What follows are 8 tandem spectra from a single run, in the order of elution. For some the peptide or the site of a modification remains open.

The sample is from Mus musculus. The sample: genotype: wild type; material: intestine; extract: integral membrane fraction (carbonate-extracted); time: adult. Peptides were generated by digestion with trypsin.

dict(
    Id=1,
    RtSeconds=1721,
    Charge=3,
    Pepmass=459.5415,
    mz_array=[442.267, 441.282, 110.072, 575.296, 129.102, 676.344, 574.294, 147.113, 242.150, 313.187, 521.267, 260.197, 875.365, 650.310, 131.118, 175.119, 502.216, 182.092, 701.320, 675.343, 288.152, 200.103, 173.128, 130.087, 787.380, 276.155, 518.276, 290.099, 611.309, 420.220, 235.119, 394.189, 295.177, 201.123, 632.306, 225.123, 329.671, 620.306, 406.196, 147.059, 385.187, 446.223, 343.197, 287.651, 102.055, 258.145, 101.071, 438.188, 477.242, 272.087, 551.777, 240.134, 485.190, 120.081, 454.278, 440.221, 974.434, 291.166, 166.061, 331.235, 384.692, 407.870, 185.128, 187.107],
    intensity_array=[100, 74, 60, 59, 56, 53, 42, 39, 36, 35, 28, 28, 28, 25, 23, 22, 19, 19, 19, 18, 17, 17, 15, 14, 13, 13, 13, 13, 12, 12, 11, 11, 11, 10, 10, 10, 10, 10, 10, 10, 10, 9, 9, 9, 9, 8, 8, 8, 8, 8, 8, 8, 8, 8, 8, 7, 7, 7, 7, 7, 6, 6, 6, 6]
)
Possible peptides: {"LSSDVC[+71.0371]SAHDGSK": "90%"}
Molecular formula: C54H89N17O23S
Mass error: -0.8 ppm
Protein's organism: Mus musculus
Precursor neutral mass: 1375.603 Da
Peak annotations: Imm-H = 110.072, y1-18 = 129.102, y1 = 147.113, y8 = 875.365, y7 = 701.320, b3 = 288.152, a2 = 173.128, y1-17 = 130.087, b2 = 201.123, y4 = 406.196, y8^2 = 438.188, y9 = 974.434, y3 = 291.166

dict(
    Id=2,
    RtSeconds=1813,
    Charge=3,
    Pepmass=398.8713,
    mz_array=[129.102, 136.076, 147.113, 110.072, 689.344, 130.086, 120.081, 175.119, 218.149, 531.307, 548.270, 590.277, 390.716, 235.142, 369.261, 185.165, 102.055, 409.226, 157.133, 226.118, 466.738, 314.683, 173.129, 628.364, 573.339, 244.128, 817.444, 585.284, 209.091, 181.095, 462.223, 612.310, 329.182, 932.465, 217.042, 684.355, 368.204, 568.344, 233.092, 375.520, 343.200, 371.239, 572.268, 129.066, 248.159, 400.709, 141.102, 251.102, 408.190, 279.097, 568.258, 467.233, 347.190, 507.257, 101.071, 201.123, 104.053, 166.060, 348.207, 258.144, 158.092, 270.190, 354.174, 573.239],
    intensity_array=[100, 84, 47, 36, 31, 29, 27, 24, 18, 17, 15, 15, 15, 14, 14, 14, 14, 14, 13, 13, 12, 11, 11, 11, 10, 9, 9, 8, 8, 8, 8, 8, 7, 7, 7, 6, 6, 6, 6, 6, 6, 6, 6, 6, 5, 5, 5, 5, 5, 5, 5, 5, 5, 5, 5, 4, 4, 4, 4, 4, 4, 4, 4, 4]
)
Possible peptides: {"VYDKVQN[+0.9840]EAK": "95%"}
Molecular formula: C52H83N13O19
Mass error: -0.6 ppm
Protein's organism: Mus musculus
Precursor neutral mass: 1193.592 Da
Peak annotations: y1-18 = 129.102, Imm-Y = 136.076, y1 = 147.113, y6 = 689.344, y1-17 = 130.086, y2 = 218.149, y9^2 = 548.270, y5 = 590.277, a2 = 235.142, Imm-E = 102.055, y7^2 = 409.226, y8^2 = 466.738, y7 = 817.444, y4 = 462.223, y3-18 = 329.182, y8 = 932.465, internal DKV = 343.200, y5-18 = 572.268, y7-17^2 = 400.709, y3 = 347.190, Imm-Q = 101.071, y2-17 = 201.123

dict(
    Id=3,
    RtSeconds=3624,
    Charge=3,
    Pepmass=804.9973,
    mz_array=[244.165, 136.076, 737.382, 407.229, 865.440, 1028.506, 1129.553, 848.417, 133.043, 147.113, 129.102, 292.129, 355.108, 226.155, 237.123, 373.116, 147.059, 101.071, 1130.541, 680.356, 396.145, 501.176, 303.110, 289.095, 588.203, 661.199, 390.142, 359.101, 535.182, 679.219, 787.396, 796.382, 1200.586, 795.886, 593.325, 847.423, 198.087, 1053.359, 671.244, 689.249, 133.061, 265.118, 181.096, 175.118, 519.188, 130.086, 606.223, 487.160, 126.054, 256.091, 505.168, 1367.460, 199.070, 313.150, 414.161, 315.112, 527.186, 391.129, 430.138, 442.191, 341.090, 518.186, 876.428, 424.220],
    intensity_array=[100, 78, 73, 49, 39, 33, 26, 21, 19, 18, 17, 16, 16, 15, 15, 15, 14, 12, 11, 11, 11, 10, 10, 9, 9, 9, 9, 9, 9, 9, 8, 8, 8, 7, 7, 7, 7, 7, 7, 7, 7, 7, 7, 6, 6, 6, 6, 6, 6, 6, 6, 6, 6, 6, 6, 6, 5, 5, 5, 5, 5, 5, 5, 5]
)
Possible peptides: {"ESC[+71.0371]QC[+57.0215]TGTDC[+57.0215]ATYQGSSVYPK": "75%"}
Precursor neutral mass: 2411.970 Da
Peak annotations: y2 = 244.165, Imm-Y = 136.076, y7 = 737.382, y3 = 407.229, y8 = 865.440, y9 = 1028.506, y10 = 1129.553, y8-17 = 848.417, Imm-C(cam) = 133.043, y1 = 147.113, y1-18 = 129.102, internal YQ = 292.129, y2-18 = 226.155, internal TY-28 = 237.123, b3-18 = 373.116, Imm-Q = 101.071, y6 = 680.356, b4-18 = 501.176, internal C[+71.0371]Q = 303.110, internal QC[+57.0215] = 289.095, b5-18 = 661.199, internal SC[+71.0371]Q = 390.142, b5 = 679.219, y11 = 1200.586, y5 = 593.325, y8-18 = 847.423, b9 = 1053.359, internal TY = 265.118, b4 = 519.188, y1-17 = 130.086, b12-18 = 1367.460, b2-18 = 199.070, b3 = 391.129, y8-18^2 = 424.220

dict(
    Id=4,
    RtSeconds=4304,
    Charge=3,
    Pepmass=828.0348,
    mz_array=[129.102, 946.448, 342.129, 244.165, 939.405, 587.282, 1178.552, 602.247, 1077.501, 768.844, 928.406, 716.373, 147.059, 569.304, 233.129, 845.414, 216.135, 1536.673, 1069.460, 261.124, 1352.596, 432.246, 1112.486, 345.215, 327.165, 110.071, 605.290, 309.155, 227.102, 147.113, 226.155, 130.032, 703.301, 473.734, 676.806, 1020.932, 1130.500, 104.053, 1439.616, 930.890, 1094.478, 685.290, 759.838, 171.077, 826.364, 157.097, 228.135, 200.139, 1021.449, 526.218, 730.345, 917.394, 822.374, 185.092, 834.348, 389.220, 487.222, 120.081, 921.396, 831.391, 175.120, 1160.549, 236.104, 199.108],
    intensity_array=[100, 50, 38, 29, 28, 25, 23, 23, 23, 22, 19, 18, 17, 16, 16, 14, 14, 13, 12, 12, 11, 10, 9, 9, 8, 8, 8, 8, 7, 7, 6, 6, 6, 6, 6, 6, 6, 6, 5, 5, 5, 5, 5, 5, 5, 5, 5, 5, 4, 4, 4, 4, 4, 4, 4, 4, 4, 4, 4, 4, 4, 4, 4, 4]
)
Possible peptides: {"ESKPYPEDPSC[+71.0371]TMTEFHSTPK": "90%"}
Molecular formula: C107H160N26O38S2
Mass error: -0.1 ppm
Protein's organism: Mus musculus
Precursor neutral mass: 2481.083 Da
Peak annotations: y1-18 = 129.102, internal PED = 342.129, y2 = 244.165, y16^2 = 939.405, b5-18 = 587.282, y10 = 1178.552, internal PYPED = 602.247, y9 = 1077.501, y13^2 = 768.844, b8-18 = 928.406, y6 = 716.373, y5 = 569.304, internal PY-28 = 233.129, y7 = 845.414, internal SK = 216.135, y13 = 1536.673, internal PY = 261.124, y11 = 1352.596, y4 = 432.246, b10-18 = 1112.486, y3 = 345.215, b3-18 = 327.165, Imm-H = 110.071, b5 = 605.290, internal PE = 227.102, y1 = 147.113, y2-18 = 226.155, b12^2 = 703.301, y8^2 = 473.734, y11^2 = 676.806, y17^2 = 1020.932, b10 = 1130.500, Imm-M = 104.053, y12 = 1439.616, y16-17^2 = 930.890, y13-18^2 = 759.838, y14^2 = 826.364, internal PS-28 = 157.097, internal PEDPS = 526.218, internal PS = 185.092, internal KPY = 389.220, internal PYPE = 487.222, Imm-F = 120.081, b7 = 831.391, y10-18 = 1160.549, internal TP = 199.108

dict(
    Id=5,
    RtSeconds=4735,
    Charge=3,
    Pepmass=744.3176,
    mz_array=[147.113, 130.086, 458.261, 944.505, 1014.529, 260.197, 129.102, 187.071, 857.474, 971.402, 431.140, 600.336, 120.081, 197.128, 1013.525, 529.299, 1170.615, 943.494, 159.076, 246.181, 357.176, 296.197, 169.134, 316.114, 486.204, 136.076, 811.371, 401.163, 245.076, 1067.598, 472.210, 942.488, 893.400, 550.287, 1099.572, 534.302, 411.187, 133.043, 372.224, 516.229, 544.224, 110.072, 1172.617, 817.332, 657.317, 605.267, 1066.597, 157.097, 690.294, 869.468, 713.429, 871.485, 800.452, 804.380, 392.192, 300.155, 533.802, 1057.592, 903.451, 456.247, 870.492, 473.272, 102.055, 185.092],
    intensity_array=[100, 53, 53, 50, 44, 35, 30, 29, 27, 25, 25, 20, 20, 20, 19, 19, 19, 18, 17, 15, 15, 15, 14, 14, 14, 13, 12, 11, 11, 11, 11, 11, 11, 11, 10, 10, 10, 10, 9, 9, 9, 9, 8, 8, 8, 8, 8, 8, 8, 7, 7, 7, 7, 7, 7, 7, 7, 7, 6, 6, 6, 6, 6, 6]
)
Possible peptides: {"GPHKDEFC[+57.0215]PSTDTSFNC[+47.9847]LK": "40%"}
Precursor neutral mass: 2229.931 Da
Peak annotations: y1 = 147.113, y1-17 = 130.086, y2 = 260.197, y1-18 = 129.102, b8 = 971.402, Imm-F = 120.081, b8^2 = 486.204, b7 = 811.371, internal PSTD = 401.163, y3 = 411.187, Imm-C(cam) = 133.043, Imm-H = 110.072, Imm-E = 102.055

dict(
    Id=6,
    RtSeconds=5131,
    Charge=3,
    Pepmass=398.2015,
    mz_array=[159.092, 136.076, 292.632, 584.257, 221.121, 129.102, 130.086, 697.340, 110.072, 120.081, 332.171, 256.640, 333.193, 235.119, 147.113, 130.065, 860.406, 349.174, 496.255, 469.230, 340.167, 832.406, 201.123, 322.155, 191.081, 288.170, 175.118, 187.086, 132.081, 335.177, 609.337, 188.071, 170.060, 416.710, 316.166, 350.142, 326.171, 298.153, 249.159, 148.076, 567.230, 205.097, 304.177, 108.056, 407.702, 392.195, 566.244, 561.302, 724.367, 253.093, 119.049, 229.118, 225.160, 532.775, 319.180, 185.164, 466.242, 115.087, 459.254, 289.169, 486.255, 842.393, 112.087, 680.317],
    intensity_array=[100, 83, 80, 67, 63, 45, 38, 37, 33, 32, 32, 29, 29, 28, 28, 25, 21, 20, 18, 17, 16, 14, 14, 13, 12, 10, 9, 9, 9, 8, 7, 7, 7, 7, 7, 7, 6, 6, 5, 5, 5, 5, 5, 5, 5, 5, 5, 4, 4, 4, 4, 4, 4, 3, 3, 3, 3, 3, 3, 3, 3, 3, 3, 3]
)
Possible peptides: {"[+27.9949]-FRHDLYWK": "80%"}
Precursor neutral mass: 1191.583 Da
Peak annotations: Imm-W = 159.092, Imm-Y = 136.076, b4^2 = 292.632, b4 = 584.257, y1-18 = 129.102, y1-17 = 130.086, b5 = 697.340, Imm-H = 110.072, Imm-F = 120.081, b2 = 332.171, y2 = 333.193, b3^2 = 235.119, y1 = 147.113, b6 = 860.406, b5^2 = 349.174, y3 = 496.255, b3 = 469.230, b5-18^2 = 340.167, a6 = 832.406, internal DL-28 = 201.123, y4 = 609.337, y2-17 = 316.166, a1 = 148.076, b4-17 = 567.230, a2 = 304.177, parent-18^3 = 392.195, b4-18 = 566.244, y5 = 724.367, internal HD = 253.093, internal DL = 229.118, b6-18 = 842.393, Imm-R-17 = 112.087, b5-17 = 680.317

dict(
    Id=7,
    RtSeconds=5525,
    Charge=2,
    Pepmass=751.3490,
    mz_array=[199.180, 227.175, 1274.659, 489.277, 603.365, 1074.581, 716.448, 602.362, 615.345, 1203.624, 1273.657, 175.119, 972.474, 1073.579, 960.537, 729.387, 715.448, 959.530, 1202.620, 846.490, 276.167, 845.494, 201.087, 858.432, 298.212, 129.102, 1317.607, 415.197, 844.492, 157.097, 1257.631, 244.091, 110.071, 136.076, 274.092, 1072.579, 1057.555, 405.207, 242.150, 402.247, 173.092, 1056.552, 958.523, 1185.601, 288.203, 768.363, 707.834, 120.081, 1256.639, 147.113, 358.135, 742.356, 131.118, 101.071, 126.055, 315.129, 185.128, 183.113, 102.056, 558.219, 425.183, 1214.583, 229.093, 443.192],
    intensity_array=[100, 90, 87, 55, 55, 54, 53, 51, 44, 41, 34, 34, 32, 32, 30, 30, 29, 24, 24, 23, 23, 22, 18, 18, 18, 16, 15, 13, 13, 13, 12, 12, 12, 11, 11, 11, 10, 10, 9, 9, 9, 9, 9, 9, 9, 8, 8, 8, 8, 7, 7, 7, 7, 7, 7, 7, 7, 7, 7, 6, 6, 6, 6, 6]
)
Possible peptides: {"SPD[-18.0106]FTNENPLETR": "65%", "SPDFT[-18.0106]NENPLETR": "25%"}
These differ only in where the modification sits.
Protein's organism: Mus musculus
Precursor neutral mass: 1500.683 Da
Peak annotations for the leading candidate: y5 = 615.345, y1 = 175.119, y8 = 972.474, y6 = 729.387, y2 = 276.167, y7 = 858.432, y11 = 1317.607, a2 = 157.097, y3 = 405.207, y12^2 = 707.834, Imm-F = 120.081, Imm-E = 102.056

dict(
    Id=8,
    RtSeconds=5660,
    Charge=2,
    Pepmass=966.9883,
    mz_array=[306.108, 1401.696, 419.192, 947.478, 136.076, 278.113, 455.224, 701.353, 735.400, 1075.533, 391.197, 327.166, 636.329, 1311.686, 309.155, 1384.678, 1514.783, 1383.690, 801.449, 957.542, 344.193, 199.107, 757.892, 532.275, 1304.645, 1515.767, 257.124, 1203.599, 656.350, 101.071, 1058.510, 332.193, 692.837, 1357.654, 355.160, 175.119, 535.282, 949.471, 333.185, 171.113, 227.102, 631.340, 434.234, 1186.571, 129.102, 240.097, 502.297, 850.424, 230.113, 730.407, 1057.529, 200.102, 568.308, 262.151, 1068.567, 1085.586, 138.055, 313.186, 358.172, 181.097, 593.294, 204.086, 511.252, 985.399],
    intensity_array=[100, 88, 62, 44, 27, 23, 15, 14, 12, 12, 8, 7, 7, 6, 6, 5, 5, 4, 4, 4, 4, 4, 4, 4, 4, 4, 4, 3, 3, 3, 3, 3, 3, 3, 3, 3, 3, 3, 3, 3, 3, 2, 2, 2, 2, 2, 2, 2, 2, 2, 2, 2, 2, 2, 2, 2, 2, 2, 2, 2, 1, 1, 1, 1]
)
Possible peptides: {"[+27.9949]-GGYIIPTQQPDVTTTASR": "90%"}
Molecular formula: C83H133N23O30
Mass error: +1.6 ppm
Protein's organism: Mus musculus
Precursor neutral mass: 1931.962 Da
Peak annotations: b3 = 306.108, y13 = 1401.696, b4 = 419.192, y9 = 947.478, Imm-Y = 136.076, a3 = 278.113, internal PTQQ = 455.224, y13^2 = 701.353, y7 = 735.400, y10 = 1075.533, a4 = 391.197, internal PTQ = 327.166, y6 = 636.329, internal PTQ-18 = 309.155, y13-17 = 1384.678, y14 = 1514.783, y13-18 = 1383.690, internal PT = 199.107, y14^2 = 757.892, b5 = 532.275, y12 = 1304.645, internal QQ = 257.124, y11 = 1203.599, Imm-Q = 101.071, y10-17 = 1058.510, y13-17^2 = 692.837, y1 = 175.119, y5 = 535.282, y3 = 333.185, internal PT-28 = 171.113, y4 = 434.234, y11-17 = 1186.571, y8 = 850.424, internal TQ = 230.113, y10-18 = 1057.529, y2 = 262.151, internal TQQ = 358.172, internal PT-18 = 181.097, y11-18^2 = 593.294